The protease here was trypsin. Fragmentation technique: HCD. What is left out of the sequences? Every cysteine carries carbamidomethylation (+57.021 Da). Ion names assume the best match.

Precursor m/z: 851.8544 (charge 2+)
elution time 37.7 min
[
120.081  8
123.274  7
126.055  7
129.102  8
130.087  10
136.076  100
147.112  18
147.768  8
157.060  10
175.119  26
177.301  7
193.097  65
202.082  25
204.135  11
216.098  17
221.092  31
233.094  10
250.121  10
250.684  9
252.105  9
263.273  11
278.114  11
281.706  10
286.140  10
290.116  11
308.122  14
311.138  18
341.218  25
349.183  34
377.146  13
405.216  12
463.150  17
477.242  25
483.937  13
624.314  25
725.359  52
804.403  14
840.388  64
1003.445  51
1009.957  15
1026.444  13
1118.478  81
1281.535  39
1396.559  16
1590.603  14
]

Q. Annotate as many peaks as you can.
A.
imm Y 136.076
y9 1118.478
a2 193.097
y7 840.388
y6 725.359
y8 1003.445
y10 1281.535
y3 349.183
b2 221.092
y1 175.119
y5 624.314
y4 477.242
int SN 202.082
int QS 216.098
b3 308.122
b3-H2O 290.116
int NY 278.114
int NY-CO 250.121
imm F 120.081

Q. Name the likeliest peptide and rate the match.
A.
* GYSNYDYDTFQSSR (99%)

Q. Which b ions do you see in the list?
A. b2 and b3.

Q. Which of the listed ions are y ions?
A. y1, y3, y4, y5, y6, y7, y8, y9 and y10.